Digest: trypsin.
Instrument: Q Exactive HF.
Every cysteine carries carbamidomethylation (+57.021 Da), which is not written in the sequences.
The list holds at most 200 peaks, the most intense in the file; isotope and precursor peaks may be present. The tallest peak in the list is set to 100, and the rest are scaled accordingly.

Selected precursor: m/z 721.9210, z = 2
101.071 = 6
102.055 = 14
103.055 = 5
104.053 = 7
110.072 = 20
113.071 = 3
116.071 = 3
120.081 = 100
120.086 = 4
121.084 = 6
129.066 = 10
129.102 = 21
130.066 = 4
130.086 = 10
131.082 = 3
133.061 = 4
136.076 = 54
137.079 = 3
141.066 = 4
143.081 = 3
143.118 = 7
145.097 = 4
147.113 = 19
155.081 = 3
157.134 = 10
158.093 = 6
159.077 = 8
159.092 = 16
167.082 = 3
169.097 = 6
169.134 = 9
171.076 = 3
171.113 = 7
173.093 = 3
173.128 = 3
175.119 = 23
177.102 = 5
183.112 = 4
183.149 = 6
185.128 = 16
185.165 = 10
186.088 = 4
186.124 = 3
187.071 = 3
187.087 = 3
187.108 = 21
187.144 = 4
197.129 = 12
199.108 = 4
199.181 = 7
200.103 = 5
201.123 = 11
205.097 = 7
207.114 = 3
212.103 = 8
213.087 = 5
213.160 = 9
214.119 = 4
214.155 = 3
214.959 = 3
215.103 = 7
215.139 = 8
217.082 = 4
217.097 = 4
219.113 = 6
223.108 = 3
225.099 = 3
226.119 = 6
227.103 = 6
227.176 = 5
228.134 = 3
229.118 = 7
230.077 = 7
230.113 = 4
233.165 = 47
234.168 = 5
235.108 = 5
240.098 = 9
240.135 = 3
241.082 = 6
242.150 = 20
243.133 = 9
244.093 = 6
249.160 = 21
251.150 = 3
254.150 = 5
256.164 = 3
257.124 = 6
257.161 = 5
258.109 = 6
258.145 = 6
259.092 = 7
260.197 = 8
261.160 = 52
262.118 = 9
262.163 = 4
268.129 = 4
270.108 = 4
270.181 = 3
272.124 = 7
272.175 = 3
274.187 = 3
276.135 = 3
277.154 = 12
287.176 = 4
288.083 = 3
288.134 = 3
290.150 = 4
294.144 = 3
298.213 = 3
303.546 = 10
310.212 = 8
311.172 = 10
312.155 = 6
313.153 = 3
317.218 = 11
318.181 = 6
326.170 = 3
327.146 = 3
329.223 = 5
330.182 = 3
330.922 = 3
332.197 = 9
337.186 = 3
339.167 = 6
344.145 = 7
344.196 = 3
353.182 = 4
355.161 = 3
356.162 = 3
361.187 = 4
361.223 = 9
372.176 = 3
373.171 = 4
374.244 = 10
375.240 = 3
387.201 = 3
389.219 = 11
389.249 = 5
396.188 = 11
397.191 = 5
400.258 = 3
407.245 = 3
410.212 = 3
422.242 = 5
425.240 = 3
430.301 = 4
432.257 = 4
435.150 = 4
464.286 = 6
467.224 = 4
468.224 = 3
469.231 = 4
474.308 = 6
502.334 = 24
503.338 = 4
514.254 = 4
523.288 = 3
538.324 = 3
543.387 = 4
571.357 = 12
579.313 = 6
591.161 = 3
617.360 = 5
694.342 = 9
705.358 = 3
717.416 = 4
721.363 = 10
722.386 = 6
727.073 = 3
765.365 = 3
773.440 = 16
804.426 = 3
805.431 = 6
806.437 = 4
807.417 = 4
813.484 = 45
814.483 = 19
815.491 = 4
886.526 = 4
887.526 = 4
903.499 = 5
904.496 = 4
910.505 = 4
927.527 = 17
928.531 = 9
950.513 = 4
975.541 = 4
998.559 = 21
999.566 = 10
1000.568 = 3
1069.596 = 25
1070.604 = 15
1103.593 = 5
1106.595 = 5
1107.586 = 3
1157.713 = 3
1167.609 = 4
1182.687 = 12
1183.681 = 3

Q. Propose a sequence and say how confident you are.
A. FLIAANPVDILTR - confident, 99%

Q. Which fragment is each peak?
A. 120.081 -> immonium F, 121.084 -> immonium F isotope, 158.093 -> y1-NH3, 175.119 -> y1, 233.165 -> a2, 234.168 -> a2 isotope, 256.164 -> internal IAA, 257.124 -> internal AAN, 261.160 -> b2, 262.163 -> b2 isotope, 298.213 -> internal LIA, 311.172 -> internal NPV, 312.155 -> internal PVD, 374.244 -> b3, 389.249 -> y3, 407.245 -> y7(2+), 425.240 -> internal PVDI, 502.334 -> y4, 503.338 -> y4 isotope, 538.324 -> internal PVDIL, 617.360 -> y5, 813.484 -> y7, 814.483 -> y7 isotope, 815.491 -> y7 2nd isotope, 910.505 -> y8-NH3, 927.527 -> y8, 928.531 -> y8 isotope, 998.559 -> y9, 999.566 -> y9 isotope, 1000.568 -> y9 2nd isotope, 1069.596 -> y10, 1070.604 -> y10 isotope, 1182.687 -> y11, 1183.681 -> y11 isotope